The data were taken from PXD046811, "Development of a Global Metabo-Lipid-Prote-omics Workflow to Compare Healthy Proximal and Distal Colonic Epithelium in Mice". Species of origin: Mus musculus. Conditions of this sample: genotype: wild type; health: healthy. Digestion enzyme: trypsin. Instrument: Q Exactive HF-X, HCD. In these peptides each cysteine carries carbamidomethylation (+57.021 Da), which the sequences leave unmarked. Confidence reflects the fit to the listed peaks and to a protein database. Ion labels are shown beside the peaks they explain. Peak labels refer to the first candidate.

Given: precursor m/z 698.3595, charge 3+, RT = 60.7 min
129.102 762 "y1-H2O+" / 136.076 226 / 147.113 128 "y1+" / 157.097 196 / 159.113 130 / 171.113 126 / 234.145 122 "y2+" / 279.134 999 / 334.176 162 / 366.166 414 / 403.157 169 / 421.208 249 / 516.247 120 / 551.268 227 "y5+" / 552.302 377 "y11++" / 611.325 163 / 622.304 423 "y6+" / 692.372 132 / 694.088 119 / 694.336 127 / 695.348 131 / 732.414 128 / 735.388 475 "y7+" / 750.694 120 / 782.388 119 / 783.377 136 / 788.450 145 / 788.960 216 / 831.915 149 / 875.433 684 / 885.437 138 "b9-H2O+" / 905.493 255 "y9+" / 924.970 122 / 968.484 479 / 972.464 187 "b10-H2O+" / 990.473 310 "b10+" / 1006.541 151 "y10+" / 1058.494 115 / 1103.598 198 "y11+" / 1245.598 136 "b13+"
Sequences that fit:
  KLTAEADSSSPTGILATSESK, probability 0.90
Monoisotopic mass: 2092.0536 Da
Protein match: Shootin-1 (Shtn1, Q8K2Q9)
Protein's organism: Mus musculus
Residues the ladder does not order: K1-S10, T17-E19